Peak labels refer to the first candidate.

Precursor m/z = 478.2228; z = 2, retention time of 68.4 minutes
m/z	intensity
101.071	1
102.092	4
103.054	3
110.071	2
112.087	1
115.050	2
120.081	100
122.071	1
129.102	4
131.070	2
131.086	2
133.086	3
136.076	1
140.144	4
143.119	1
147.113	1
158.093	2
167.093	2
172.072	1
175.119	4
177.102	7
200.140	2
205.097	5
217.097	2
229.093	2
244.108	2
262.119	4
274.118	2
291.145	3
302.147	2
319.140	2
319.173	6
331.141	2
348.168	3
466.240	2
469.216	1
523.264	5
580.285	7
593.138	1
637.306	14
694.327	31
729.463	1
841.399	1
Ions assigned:
mz,ion
112.087,immonium R-NH3
115.050,b(2)
120.081,immonium F
158.093,y(1)-NH3
172.072,GGG internal
175.119,y(1)
177.102,GF-CO internal
205.097,GF internal
229.093,GGGG internal
244.108,b(3)-H2O
262.119,b(3)
291.145,a(4)
302.147,y(3)-NH3
319.140,b(4)
319.173,y(3)
466.240,y(4)
469.216,p-H2O²⁺
523.264,y(5)
580.285,y(6)
637.306,y(7)
694.327,y(8)
841.399,y(9)
Likeliest peptide: GGFGGGGFGSR
Confidence: 0.99
Modifications: none
Chemical formula: C41H58N14O13
Error: +0.3 ppm
Matched intensity: 83%
Organism: Homo sapiens
Precursor neutral mass: 954.431 Da
Stretches of unproven order: G9-S10

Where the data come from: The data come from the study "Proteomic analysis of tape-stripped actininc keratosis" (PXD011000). The sample was sourced from Homo sapiens. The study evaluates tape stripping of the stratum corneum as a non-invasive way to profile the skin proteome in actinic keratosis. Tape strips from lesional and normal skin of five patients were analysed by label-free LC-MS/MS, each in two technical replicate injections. Tape-stripped stratum corneum; RapiGest extraction with sonication and heating, TCEP reduction, iodoacetamide alkylation, trypsin digestion, Oasis HLB desalting; label-free LC-MS/MS on Q Exactive. The sample: material: skin stratum corneum (tape strip); clinical group: normal skin. Digestion of the proteins employed trypsin. Acquisition details: instrument Q Exactive, fragmentation HCD.